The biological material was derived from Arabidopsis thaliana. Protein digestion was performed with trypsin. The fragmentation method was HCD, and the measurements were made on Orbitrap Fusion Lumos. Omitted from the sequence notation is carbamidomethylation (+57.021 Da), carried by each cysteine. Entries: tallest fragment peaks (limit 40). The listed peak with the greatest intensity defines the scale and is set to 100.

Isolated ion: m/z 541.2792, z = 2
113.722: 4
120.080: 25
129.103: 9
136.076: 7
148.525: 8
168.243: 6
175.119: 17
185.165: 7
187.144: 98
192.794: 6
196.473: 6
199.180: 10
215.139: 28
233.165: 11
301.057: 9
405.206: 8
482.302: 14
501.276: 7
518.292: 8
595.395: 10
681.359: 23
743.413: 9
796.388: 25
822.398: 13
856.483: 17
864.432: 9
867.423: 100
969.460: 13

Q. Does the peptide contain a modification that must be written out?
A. No.

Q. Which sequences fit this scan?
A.
1. TLADYLTER (confident, 99%)

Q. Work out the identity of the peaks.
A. y7 867.423 | a2 187.144 | b2 215.139 | y6 796.388 | y5 681.359 | y1 175.119 | y3 405.206 | y4 518.292 | Imm-Y 136.076 | y4-17 501.276

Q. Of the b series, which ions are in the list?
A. b2.

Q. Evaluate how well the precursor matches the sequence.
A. m/z calculated: 541.2798. Resulting error: -1.2 ppm.